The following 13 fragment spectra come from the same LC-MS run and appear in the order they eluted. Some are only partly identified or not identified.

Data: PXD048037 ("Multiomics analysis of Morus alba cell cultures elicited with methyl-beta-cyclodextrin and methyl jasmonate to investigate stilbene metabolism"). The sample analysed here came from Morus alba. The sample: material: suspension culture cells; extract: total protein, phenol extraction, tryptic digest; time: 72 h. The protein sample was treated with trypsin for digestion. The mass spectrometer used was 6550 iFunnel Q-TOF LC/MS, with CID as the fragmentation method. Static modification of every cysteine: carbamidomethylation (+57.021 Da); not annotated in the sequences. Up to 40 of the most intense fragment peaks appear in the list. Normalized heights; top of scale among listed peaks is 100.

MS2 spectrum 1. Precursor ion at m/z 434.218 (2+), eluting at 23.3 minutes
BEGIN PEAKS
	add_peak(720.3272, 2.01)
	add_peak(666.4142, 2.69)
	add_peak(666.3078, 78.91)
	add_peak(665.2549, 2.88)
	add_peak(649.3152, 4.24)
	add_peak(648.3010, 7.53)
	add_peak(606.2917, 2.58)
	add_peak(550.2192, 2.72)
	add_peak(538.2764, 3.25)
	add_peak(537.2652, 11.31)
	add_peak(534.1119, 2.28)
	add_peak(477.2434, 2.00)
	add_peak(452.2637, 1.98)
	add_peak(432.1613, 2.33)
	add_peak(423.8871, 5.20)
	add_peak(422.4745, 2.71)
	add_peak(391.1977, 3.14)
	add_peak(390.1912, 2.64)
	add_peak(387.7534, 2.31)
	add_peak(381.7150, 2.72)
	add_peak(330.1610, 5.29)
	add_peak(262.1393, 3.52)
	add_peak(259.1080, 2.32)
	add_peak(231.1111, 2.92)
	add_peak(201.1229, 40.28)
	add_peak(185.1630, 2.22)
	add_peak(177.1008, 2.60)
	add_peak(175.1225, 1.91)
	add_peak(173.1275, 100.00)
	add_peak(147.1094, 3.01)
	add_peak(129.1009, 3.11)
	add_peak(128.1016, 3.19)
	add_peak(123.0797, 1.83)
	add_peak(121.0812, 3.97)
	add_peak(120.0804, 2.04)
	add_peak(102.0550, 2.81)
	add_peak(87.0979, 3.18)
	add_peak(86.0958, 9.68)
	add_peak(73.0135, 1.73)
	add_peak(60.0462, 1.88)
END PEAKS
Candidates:
#1 SIEFQDK selected as M+1, 0.95
Modifications: none | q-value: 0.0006 | Protein: Chaperonin CPN60-2 (L484_026878, W9RE69) | Protein positions: 90-96 | Order not fixed by the main ion series: S1-I2
Ion assignments: 86.0958 L/I immonium | 102.0550 E immonium | 120.0804 F immonium | 129.1009 y1-H2O | 173.1275 a2 | 201.1229 b2 | 262.1393 y2 | 330.1610 b3 | 390.1912 y3 | 477.2434 b4 | 537.2652 y4 | 648.3010 y5-H2O | 666.3078 y5 | 720.3272 b6

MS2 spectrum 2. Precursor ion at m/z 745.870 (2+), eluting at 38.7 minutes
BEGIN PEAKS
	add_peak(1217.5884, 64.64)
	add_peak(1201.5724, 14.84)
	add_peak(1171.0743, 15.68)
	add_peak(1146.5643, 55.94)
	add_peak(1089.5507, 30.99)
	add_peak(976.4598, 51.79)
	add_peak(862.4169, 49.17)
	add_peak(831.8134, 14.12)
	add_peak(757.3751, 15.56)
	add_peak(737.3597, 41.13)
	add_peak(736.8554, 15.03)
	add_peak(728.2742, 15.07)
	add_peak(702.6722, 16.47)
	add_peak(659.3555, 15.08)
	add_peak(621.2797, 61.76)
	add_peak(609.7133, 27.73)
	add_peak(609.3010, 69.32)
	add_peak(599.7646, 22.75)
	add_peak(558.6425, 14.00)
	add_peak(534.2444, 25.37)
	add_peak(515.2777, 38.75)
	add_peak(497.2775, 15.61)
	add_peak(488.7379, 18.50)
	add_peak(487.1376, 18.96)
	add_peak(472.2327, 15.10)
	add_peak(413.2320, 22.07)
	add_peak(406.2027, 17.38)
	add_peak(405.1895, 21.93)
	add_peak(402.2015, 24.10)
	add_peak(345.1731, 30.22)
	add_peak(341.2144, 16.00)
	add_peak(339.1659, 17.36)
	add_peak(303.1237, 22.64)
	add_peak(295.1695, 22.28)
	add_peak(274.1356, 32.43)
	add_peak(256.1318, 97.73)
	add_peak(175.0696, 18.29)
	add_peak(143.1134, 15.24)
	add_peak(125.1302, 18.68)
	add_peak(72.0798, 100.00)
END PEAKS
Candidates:
#1 SSVAGLNQISED[Methyl]EK, 0.30
#2 SSVAGLNQISEDE[Methyl]K, 0.30
#3 SSVAGLNQISE[Methyl]DEK, 0.25
Too few site-determining ions to place the modification firmly.
Protein: UTP--glucose-1-phosphate uridylyltransferase (L484_007784, W9S3E1) | Protein positions: 21-34
Ion assignments, taking the likeliest candidate: 72.0798 V immonium | 175.0696 b2 | 256.1318 b3-H2O | 274.1356 b3 | 345.1731 b4 | 402.2015 b5 | 488.7379 y8^2 | 497.2775 b6-H2O | 515.2777 b6 | 534.2444 y4 | 609.3010 y11^2 | 621.2797 y5 | 736.8554 parent-H2O^2 | 737.3597 parent-NH3^2 | 757.3751 b8 | 862.4169 y7 | 976.4598 y8 | 1089.5507 y9 | 1146.5643 y10 | 1217.5884 y11

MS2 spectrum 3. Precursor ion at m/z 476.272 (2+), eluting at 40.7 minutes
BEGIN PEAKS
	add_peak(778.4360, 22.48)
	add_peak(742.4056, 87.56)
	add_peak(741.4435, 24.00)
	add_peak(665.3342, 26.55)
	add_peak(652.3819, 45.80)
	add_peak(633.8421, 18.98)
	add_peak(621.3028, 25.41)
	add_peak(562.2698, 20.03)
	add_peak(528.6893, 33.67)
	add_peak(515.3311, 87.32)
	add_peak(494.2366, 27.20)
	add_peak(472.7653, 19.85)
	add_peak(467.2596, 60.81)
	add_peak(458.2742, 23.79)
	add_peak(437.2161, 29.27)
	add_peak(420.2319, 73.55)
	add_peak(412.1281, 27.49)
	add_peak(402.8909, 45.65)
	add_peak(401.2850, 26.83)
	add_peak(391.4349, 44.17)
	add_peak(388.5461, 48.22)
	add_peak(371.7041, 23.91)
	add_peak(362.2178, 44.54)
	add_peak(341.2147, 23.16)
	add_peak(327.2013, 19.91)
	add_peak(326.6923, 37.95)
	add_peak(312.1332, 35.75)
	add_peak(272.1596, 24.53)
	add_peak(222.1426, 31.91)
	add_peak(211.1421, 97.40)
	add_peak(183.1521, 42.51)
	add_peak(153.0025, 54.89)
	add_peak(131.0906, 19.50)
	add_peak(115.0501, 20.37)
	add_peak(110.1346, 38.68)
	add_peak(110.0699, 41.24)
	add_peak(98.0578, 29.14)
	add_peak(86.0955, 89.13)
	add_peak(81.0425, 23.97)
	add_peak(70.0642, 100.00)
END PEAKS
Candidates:
#1 [Formyl]-SLAHGGLIR, 0.75
#2 S[Formyl]LAHGGLIR, 0.15
Too few site-determining ions to place the modification firmly.
Protein: 40S ribosomal protein S12 (L484_013506, W9R0I8) | Protein positions: 35-43
Ion assignments, taking the likeliest candidate: 86.0955 L/I immonium | 110.0699 H immonium | 272.1596 a3 | 362.2178 y7^2 | 401.2850 y3 | 437.2161 b4 | 467.2596 parent-H2O^2 | 494.2366 b5 | 515.3311 y5 | 652.3819 y6

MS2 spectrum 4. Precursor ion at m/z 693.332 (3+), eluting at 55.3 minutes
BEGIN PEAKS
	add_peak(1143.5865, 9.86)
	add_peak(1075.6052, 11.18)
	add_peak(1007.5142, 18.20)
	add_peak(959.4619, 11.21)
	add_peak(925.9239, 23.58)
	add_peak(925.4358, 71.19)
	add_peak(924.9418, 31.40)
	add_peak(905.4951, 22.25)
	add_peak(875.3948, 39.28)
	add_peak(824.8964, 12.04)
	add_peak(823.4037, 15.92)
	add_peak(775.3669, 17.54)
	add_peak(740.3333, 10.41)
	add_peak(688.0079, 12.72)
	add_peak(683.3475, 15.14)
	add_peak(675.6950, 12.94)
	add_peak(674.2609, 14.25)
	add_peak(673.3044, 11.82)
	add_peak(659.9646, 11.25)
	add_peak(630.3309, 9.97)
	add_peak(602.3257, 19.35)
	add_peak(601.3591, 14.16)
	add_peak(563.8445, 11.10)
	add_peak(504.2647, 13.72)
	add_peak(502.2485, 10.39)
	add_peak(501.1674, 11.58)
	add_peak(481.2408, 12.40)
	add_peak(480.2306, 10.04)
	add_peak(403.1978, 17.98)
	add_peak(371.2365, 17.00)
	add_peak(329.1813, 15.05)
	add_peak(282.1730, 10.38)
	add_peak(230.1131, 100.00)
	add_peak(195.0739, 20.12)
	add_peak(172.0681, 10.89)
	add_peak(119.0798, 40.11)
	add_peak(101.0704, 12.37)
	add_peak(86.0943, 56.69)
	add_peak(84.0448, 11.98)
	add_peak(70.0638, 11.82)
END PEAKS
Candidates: none found

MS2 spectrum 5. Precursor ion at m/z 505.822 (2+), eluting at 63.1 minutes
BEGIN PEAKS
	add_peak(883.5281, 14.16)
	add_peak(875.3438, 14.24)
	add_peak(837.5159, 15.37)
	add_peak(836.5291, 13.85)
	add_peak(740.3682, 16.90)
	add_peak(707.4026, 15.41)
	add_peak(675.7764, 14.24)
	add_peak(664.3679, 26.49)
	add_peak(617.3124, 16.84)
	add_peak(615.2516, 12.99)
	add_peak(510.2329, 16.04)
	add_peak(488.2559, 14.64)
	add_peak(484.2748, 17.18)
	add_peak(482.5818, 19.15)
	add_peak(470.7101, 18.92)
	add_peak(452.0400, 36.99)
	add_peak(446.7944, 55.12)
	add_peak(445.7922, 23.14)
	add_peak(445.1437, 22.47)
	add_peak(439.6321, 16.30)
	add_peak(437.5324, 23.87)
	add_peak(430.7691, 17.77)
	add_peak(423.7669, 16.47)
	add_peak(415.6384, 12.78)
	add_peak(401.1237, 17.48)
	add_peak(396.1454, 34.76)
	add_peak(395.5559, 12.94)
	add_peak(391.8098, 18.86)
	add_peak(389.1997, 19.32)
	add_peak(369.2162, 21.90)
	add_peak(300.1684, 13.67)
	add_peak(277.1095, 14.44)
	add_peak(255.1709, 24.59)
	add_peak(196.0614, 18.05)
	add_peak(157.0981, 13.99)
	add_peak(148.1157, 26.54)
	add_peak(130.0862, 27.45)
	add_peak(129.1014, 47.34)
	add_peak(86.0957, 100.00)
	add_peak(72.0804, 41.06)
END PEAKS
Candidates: unidentified

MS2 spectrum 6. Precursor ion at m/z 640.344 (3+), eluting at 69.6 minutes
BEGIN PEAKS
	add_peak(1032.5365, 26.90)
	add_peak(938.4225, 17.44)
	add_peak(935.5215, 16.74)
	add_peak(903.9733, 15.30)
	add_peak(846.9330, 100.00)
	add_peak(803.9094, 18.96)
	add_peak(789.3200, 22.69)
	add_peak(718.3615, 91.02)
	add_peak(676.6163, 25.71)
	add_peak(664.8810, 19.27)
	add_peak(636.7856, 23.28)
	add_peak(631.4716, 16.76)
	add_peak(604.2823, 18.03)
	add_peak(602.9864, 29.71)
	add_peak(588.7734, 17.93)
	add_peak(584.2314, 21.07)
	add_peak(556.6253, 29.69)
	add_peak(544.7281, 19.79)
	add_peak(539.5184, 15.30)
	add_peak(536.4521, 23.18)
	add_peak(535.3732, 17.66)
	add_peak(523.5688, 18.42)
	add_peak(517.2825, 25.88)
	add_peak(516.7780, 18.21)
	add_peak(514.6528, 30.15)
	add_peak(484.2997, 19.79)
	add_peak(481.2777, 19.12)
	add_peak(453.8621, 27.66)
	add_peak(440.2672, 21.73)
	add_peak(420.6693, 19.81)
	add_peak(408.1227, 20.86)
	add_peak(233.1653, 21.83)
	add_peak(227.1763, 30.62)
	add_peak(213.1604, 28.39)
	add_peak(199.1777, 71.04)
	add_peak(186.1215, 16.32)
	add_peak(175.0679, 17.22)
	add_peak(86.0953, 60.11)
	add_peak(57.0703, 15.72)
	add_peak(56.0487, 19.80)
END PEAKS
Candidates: no confident match

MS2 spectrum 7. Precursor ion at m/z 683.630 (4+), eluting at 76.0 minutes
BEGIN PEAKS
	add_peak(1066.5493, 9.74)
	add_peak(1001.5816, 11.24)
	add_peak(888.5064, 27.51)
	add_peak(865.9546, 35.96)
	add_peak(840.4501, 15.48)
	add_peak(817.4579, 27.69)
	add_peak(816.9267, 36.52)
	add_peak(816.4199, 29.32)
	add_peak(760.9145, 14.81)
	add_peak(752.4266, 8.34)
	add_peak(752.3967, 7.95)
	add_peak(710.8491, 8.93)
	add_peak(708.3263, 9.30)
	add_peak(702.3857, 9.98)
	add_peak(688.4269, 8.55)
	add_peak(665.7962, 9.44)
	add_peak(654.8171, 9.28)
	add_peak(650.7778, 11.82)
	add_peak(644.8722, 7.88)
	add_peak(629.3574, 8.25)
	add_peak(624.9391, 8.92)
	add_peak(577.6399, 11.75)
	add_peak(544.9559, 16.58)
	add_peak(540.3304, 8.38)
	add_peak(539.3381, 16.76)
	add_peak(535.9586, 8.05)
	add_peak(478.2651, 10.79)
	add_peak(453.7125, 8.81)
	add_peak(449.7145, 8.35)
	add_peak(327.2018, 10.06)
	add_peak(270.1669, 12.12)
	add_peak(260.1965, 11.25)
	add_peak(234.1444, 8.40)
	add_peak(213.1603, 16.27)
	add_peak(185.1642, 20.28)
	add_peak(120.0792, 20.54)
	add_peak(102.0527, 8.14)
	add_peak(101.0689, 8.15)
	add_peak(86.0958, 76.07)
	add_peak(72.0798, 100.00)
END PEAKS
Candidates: unassigned

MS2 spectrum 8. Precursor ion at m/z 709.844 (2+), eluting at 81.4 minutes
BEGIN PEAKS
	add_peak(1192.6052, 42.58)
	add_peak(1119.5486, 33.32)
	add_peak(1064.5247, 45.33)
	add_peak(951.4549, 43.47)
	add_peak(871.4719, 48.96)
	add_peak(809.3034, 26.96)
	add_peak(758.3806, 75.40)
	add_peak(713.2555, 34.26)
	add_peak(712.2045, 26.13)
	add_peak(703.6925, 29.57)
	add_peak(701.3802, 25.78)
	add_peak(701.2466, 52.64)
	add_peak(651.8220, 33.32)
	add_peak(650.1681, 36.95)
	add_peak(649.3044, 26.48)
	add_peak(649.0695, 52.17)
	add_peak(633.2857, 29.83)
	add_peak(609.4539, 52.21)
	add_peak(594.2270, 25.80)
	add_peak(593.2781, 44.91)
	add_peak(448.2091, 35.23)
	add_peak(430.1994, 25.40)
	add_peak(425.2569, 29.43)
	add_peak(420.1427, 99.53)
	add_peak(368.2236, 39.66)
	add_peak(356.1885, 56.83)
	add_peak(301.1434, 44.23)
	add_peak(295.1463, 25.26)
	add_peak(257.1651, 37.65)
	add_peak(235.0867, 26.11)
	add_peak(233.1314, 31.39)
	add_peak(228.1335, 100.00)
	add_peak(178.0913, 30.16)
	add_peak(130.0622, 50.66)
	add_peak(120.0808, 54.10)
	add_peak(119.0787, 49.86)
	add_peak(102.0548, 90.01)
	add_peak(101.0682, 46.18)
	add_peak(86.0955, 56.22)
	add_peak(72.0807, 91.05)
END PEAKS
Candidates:
#1 [Formyl]-DFEQIGEFLHR, 0.75
Ion assignments: 86.0955 L/I immonium | 102.0548 E immonium | 120.0808 F immonium | 295.1463 y2-NH3 | 420.1427 b3 | 425.2569 y3 | 701.3802 y5 | 758.3806 y6 | 871.4719 y7

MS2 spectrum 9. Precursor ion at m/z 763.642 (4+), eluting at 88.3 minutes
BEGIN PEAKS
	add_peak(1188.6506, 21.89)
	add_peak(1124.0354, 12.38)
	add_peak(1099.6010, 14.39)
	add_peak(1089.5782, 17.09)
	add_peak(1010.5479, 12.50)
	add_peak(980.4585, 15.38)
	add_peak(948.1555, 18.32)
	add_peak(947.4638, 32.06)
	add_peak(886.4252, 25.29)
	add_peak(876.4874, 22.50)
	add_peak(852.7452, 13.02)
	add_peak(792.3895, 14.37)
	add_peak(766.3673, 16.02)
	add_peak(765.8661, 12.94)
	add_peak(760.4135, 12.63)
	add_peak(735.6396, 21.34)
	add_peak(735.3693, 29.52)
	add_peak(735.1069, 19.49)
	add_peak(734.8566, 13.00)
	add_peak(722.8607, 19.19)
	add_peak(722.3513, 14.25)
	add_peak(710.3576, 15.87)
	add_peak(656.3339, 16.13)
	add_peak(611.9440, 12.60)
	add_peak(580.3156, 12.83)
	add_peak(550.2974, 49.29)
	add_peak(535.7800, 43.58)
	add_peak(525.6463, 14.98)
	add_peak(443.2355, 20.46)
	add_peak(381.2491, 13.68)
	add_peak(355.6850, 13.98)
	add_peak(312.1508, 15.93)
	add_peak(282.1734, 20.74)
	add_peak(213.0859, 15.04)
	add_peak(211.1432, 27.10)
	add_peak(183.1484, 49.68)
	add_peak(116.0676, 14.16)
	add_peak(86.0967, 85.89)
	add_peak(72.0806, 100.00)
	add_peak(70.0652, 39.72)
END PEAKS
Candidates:
#1 LPLAVYFHGGGFFISSTADPVYHNGLNR selected as M+2, 0.55
Ion assignments: 70.0652 P immonium | 72.0806 V immonium | 86.0967 L/I immonium | 183.1484 a2 | 211.1432 b2 | 213.0859 internal-DP | 355.6850 y6^2 | 381.2491 internal-PLAV | 710.3576 y6 | 722.3513 y13^2 | 760.4135 b14^2 | 765.8661 y14^2 | 766.3673 y14^2 M+1 | 852.7452 y23^3

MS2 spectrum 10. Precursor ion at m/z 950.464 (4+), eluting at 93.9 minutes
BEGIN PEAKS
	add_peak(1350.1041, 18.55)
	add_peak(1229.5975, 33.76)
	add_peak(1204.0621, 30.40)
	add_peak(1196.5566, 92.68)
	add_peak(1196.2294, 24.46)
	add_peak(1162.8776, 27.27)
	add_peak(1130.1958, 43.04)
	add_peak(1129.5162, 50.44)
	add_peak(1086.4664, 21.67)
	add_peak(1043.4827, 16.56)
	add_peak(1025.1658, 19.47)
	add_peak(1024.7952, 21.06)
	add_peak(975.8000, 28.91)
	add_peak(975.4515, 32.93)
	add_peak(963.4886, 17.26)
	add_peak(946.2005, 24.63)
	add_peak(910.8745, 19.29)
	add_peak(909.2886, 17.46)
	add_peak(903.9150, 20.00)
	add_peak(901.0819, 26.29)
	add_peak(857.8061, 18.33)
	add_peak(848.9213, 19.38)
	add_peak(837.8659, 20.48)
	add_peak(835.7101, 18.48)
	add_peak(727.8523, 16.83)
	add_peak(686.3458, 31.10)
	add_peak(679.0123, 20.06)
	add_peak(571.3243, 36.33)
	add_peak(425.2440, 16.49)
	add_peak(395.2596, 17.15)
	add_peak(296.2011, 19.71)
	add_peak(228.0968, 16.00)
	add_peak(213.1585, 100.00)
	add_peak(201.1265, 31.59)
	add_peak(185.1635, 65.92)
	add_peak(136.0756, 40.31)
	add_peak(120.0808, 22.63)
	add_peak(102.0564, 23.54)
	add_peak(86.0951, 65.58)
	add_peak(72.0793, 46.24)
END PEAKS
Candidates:
#1 LVTVEEGFPQHGVGAEICASVVEDSFGYLDAPVER with a sodium ion in place of a proton (+21.982 Da) (unlocalised), 0.35
Ion assignments: 72.0793 V immonium | 86.0951 L/I immonium | 102.0564 E immonium | 120.0808 F immonium | 136.0756 Y immonium | 185.1635 a2 | 213.1585 b2 | 296.2011 b3-H2O | 395.2596 b4-H2O | 571.3243 y5 | 686.3458 y6 | 946.2005 parent-NH3^4 | 975.4515 y27^3 | 1043.4827 y29^3 | 1129.5162 y31^3 | 1196.2294 y33^3 | 1196.5566 y33^3 M+1 | 1350.1041 y25^2

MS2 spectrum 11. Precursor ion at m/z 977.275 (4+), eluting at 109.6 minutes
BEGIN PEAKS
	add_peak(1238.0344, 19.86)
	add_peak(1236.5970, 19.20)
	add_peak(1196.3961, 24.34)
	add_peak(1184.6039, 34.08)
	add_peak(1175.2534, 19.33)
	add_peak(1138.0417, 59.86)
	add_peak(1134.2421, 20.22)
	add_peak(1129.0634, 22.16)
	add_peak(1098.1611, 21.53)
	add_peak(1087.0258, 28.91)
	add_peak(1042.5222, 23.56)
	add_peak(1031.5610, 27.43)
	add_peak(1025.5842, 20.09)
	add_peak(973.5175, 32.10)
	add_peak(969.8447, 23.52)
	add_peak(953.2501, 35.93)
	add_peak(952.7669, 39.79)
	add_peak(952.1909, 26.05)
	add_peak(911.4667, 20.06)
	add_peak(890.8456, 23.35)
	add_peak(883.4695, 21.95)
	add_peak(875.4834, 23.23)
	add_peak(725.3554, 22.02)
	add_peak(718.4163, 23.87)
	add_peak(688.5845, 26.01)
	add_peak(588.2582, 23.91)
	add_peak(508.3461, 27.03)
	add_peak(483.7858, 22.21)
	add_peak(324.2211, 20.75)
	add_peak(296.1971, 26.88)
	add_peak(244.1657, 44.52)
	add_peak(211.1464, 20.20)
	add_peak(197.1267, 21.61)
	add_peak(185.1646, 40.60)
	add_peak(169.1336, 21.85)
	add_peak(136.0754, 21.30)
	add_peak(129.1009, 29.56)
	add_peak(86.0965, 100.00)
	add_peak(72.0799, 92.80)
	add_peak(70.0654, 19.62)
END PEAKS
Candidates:
#1 VPVLVHHNKPLAESQVILEYIDETWENYPILPK with a sodium ion in place of a proton (+21.982 Da) (unlocalised), 0.40
Ion assignments: 70.0654 P immonium | 72.0799 V immonium | 86.0965 L/I immonium | 129.1009 y1-H2O | 136.0754 Y immonium | 169.1336 a2 | 197.1267 b2 | 244.1657 y2 | 296.1971 b3 | 508.3461 b5 | 973.5175 y8 | 1129.0634 y18^2 | 1184.6039 y19-NH3^2 | 1236.5970 y20^2

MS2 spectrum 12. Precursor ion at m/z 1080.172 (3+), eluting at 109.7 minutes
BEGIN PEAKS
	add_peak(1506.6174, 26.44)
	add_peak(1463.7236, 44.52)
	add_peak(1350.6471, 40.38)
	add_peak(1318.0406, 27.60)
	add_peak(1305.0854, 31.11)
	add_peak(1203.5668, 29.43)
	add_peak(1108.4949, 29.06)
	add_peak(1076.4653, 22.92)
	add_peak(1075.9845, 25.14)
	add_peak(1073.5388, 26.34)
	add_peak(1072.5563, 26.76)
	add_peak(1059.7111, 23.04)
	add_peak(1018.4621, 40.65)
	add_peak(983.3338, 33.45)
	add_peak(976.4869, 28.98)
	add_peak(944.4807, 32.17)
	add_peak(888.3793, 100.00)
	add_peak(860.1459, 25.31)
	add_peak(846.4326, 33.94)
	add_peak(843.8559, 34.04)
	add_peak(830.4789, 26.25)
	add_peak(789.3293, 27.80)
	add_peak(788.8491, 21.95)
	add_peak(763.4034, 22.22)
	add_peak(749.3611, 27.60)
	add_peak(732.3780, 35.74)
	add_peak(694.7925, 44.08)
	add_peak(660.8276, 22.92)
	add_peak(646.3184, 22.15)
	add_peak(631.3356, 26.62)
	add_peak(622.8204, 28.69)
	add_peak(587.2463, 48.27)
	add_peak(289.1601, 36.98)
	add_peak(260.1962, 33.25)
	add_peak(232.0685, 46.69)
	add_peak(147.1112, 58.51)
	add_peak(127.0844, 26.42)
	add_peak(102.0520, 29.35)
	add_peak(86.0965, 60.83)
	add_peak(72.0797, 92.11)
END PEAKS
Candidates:
#1 [Formyl]-DKDAEPTEFEESVAQAIFDLENTNQELK, 0.20
#2 DKDAEPTEFEES[Formyl]VAQAIFDLENTNQELK, 0.10
#3 DKDAEPT[Formyl]EFEESVAQAIFDLENTNQELK, 0.05
Too few site-determining ions to place the modification firmly.
Ion assignments, taking the likeliest candidate: 72.0797 V immonium | 86.0965 L/I immonium | 147.1112 y1 | 260.1962 y2 | 631.3356 y5 | 732.3780 y6 | 788.8491 b14^2 | 843.8559 b15-H2O^2 | 846.4326 y7 | 888.3793 b16^2 | 1018.4621 b18^2 | 1075.9845 b19^2 | 1203.5668 y10 | 1350.6471 y11 | 1463.7236 y12

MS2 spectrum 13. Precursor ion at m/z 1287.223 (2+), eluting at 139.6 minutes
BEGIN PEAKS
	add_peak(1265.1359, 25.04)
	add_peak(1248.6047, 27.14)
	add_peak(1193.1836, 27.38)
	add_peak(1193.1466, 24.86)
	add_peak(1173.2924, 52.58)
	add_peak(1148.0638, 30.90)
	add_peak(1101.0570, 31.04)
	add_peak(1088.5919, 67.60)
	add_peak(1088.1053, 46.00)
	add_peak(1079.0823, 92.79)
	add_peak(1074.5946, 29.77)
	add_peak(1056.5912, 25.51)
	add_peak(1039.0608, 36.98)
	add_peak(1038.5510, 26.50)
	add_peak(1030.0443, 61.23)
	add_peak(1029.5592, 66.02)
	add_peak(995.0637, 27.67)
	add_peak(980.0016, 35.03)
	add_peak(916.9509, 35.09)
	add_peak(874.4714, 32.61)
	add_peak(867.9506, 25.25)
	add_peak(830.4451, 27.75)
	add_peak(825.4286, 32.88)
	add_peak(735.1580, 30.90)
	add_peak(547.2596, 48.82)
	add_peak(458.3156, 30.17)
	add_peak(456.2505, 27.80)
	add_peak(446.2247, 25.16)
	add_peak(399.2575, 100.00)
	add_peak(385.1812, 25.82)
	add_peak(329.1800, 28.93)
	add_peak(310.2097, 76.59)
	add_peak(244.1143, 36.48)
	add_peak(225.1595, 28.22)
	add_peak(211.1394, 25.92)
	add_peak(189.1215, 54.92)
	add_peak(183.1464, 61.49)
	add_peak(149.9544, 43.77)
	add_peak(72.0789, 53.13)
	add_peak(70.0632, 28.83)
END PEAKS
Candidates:
#1 WGVLLGFGPGLTVETVVLQSVPIVA with a sodium ion in place of a proton (+21.982 Da) (unlocalised), 0.40
Ion assignments: 70.0632 P immonium | 72.0789 V immonium | 189.1215 y2 | 399.2575 y4 | 830.4451 b8